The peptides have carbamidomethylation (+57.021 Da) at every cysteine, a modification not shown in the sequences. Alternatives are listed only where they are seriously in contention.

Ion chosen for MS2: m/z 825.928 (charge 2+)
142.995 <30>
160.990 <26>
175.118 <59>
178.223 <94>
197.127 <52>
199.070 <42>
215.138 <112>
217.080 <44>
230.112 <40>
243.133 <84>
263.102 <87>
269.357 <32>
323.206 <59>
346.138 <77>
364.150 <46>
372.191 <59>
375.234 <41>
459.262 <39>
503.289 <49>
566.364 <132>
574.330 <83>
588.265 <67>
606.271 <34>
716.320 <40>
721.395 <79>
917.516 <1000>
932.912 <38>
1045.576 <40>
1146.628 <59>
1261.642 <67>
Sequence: ELFDTQPVFAQTVR, probability 99%
Elemental formula: C75H115N19O23
Monoisotopic mass: 1649.8413 Da
Matched intensity: 85%
Cleavages seen: 10 of 13
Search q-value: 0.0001
Protein: Polyketide synthase (pks, Q3L885)
Species: Mycolicibacterium smegmatis
Neutral mass: 1649.841 Da
Stretches of unproven order: E1-L2, P7-V8, T12-V13
Interpreted peaks: 175.118 y1+, 197.127 PV internal, 199.070 DT-H2O internal, 215.138 a2+, 217.080 DT internal, 230.112 TQ internal, 243.133 b2+, 263.102 FD internal, 346.138 FDT-H2O internal, 364.150 FDT internal, 372.191 b3-H2O+, 375.234 y3+, 459.262 y8++, 503.289 y4+, 574.330 y5+, 588.265 b5-H2O+, 606.271 b5+, 716.320 b6-H2O+, 721.395 y6+, 917.516 y8+, 1045.576 y9+, 1146.628 y10+, 1261.642 y11+

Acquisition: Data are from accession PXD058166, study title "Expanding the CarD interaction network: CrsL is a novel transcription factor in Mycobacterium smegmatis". The sample comes from Mycolicibacterium smegmatis. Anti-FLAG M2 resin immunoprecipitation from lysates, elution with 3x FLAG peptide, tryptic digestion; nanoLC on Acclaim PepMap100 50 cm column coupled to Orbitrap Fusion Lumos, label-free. Sample details: material: cells; genotype: ApeB-FLAG; treatment: anhydrotetracycline induction; dose: 10 ng/mL anhydrotetracycline; time: stationary phase (24 h); medium: Middlebrook 7H9 with 0.2% glycerol and 0.05% Tween 80; extract: anti-FLAG immunoprecipitation eluate. Digestion of the proteins employed trypsin. Recorded with HCD fragmentation (instrument: Orbitrap Fusion Lumos).